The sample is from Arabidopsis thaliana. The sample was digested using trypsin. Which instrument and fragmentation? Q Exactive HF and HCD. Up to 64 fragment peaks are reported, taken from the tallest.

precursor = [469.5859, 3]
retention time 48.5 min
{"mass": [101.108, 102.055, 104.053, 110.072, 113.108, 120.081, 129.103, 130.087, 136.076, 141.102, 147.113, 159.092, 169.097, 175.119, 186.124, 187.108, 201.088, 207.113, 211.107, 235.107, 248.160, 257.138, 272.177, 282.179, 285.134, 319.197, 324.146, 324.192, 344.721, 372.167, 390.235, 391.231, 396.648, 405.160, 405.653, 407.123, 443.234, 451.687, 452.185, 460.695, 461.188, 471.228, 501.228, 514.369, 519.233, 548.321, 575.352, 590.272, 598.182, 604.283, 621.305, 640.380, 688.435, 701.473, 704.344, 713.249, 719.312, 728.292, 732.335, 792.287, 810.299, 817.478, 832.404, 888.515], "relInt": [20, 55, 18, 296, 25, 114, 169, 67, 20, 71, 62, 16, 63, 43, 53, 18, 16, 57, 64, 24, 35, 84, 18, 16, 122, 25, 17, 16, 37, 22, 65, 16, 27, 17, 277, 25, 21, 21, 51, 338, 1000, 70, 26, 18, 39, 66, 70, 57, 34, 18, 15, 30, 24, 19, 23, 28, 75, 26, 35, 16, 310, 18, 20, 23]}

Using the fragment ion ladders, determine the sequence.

Charge 3+ and m/z 469.5859 put the neutral mass of the precursor at 1405.736 Da.

y series | from C-terminus | start H2O + H+ (19.018):
y1 147.113: +128.095 = K
y2 248.160: +101.047 = T
y3 319.197: +71.037 = A
y4 390.235: +71.038 = A
y5 575.352: +185.117 = K(+57.02)
y6 688.435: +113.083 = L/I
y7 817.478: +129.043 = E
y8 888.515: +71.037 = A
What remains between the final y ion and the whole peptide (MH+)? 518.23 = an unassigned stretch

b fragments, read from the N-terminus, starting with one proton (1.007):
b2 285.134: +284.127 = a gap that fits F + H (order open)
b3 372.167: +87.033 = S
b4 519.233: +147.066 = F
b5 590.272: +71.039 = A
b6 719.312: +129.040 = E
b7 832.404: +113.092 = L/I

So far the sequence reads {284.127}SFAELK(+57.02)AATK, with masses in place of the unread parts. L stands for leucine or isoleucine, which have the same mass.

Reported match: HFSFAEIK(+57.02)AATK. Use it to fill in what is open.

Gap 284.127 -> HF (284.127)
The peptide's calculated mass is 1405.735 Da.

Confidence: highly likely, 90%
Identified fragments: 101.11 (imm. K), 102.06 (imm. E), 110.07 (imm. H), 120.08 (imm. F), 129.10 (y1-H2O), 130.09 (y1-NH3), 147.11 (y1), 187.11 (y4-NH3²⁺), 248.16 (y2), 257.14 (a2), 285.13 (b2), 319.20 (y3), 344.72 (y6²⁺), 372.17 (b3), 390.24 (y4), 501.23 (b4-H2O), 519.23 (b4), 575.35 (y5), 590.27 (b5), 688.44 (y6), 719.31 (b6), 817.48 (y7), 832.40 (b7), 888.52 (y8)